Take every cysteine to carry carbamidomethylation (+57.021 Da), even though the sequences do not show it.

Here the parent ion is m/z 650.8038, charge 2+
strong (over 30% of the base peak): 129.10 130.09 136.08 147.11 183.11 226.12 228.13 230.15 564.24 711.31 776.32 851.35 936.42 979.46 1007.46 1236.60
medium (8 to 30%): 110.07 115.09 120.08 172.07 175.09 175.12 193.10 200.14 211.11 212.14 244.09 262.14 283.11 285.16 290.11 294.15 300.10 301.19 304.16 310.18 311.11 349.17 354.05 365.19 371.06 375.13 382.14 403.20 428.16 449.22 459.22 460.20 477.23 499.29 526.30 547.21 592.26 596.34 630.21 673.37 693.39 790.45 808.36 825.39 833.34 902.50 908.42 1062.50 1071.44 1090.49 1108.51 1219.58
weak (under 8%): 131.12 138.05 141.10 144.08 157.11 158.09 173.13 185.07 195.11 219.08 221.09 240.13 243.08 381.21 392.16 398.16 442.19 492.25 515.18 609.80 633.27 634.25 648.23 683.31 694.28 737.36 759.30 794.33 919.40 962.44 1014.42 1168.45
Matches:
* RYEDFPQAM(ox)K (confidence 0.99)
Monoisotopic mass: 1299.5918 Da; Intensity explained: 43%; Order not fixed by the main ion series: R1-E3
Peak labels: 120.08 imm(F), 129.10 y1-H2O, 130.09 y1-NH3, 136.08 imm(Y), 147.11 y1, 230.15 y2-CH4SO, 294.15 y2, 301.19 y3-CH4SO, 365.19 y3, 449.22 b3, 460.20 b7-NH3²⁺, 526.30 y5-CH4SO, 547.21 b4-NH3, 564.24 b4, 673.37 y6-CH4SO, 683.31 a5, 694.28 b5-NH3, 711.31 b5, 737.36 y6, 808.36 b6, 908.42 a7, 919.40 b7-NH3, 936.42 b7, 979.46 a8, 1007.46 b8, 1090.49 b9-CH4SO

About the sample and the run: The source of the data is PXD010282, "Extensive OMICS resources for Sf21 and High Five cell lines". Species in the dataset: Spodoptera frugiperda and Trichoplusia ni. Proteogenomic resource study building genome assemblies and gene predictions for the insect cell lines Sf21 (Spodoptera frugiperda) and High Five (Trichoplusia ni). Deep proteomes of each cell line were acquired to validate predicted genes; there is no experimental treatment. Proteolysis was carried out with trypsin. Where isotope peaks gave a fragment's charge, it was converted to its singly charged m/z.